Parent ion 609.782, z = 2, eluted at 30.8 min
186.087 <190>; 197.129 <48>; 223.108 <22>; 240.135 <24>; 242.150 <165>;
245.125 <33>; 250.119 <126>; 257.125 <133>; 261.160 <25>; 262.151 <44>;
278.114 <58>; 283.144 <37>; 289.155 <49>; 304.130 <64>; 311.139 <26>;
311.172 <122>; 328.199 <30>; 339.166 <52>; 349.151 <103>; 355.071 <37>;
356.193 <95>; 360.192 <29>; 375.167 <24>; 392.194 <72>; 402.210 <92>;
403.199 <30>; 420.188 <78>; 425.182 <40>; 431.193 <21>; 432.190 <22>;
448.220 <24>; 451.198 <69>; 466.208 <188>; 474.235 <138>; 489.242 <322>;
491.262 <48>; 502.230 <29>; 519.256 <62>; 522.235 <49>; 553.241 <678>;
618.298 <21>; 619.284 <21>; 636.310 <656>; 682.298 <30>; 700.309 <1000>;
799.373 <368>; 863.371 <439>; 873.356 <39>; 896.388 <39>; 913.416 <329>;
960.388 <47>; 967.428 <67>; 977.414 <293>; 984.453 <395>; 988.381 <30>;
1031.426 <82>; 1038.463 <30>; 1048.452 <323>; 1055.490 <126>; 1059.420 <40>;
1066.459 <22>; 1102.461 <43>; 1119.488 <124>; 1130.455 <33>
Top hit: VAANYFSGM(+15.99)SR (confident)
Monoisotopic mass: 1217.5499 Da | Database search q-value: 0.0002
Labelled peaks:
| m/z | ion |
|---|---|
| 262.151 | y2 |
| 466.208 | y4 |
| 553.241 | y5 |
| 700.309 | y6 |
| 863.371 | y7 |
| 432.190 | y7++ |
| 977.414 | y8 |
| 1048.452 | y9 |
| 1119.488 | y10 |
| 242.150 | b3 |
| 356.193 | b4 |
| 519.256 | b5 |
| 245.125 | y2-NH3 |
| 402.210 | y4-CH4SO |
| 489.242 | y5-CH4SO |
| 636.310 | y6-CH4SO |
| 682.298 | y6-H2O |
| 799.373 | y7-CH4SO |
| 913.416 | y8-CH4SO |
| 960.388 | y8-NH3 |
| 984.453 | y9-CH4SO |
| 1031.426 | y9-NH3 |
| 1055.490 | y10-CH4SO |
| 1102.461 | y10-NH3 |
| 339.166 | b4-NH3 |
| 502.230 | b5-NH3 |
| 328.199 | a4 |
| 491.262 | a5 |
| 186.087 | AN internal |
| 250.119 | NY-CO internal |
| 257.125 | AAN internal |
| 278.114 | NY internal |
| 283.144 | YF-CO internal |
| 311.139 | YF internal |
| 349.151 | ANY internal |
| 420.188 | AANY internal |
| 425.182 | NYF internal |

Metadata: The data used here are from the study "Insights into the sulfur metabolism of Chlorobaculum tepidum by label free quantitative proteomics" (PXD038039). The sample is from Chlorobaculum tepidum TLS. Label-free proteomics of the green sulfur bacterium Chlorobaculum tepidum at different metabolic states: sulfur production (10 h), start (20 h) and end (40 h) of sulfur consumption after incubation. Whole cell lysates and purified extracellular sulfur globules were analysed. Conditions of this sample: material: extracellular sulfur globules; time: 20 hours post incubation. The proteins underwent trypsin digestion. Which fragmentation method? HCD.